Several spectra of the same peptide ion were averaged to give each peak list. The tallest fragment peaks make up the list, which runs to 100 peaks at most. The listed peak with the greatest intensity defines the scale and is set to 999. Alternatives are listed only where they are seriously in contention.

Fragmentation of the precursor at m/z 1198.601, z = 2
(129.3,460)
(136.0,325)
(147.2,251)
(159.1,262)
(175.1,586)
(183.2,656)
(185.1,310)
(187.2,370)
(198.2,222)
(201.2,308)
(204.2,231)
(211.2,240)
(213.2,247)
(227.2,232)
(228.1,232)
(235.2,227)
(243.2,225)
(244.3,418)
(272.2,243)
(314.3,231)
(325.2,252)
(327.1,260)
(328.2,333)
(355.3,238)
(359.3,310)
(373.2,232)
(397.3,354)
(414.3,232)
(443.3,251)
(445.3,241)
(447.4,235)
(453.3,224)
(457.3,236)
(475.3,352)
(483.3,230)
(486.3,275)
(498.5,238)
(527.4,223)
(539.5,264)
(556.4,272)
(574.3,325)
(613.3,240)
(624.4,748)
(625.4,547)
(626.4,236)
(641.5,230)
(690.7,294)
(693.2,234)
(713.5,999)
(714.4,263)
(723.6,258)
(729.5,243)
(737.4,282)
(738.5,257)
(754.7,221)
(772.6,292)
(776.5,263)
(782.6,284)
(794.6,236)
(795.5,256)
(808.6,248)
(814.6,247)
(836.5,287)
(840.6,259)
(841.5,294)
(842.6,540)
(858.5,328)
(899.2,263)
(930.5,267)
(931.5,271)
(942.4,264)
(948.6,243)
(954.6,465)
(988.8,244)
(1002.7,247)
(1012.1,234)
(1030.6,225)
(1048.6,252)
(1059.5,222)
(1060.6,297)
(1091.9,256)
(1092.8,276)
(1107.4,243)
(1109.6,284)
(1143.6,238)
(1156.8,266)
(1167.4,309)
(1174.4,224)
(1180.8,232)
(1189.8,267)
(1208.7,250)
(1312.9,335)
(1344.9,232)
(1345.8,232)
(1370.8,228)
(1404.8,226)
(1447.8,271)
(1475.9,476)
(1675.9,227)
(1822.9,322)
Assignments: imm Y at 136.0, y1 at 175.1, a2 at 201.2, b2-H2O at 211.2, b3 at 328.2, y4-NH3 at 445.3, a4 at 447.4, b4-H2O at 457.3, b4 at 475.3, b5-H2O at 556.4, b5 at 574.3, y7 at 713.5, y7+i at 714.4, b7 at 808.6, y8 at 841.5, b14(2+) at 842.6, y9 at 954.6, prec-H2O(2+) at 1189.8, y12 at 1312.9, y13 at 1475.9, y15 at 1675.9, y16 at 1822.9
Ranking: {"MPVFVFSLYNEDLKPGPGTER": 0.99}
Mods: none; Backbone bonds with an ion: 11 of 20; Order not fixed by the main ion series: M1-V3, N10-D12, P15-E20

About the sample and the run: In terms of species, the sample is from Zea mays. MS2 fragmentation method: HCD. Fragment m/z values are accurate only to about 0.5.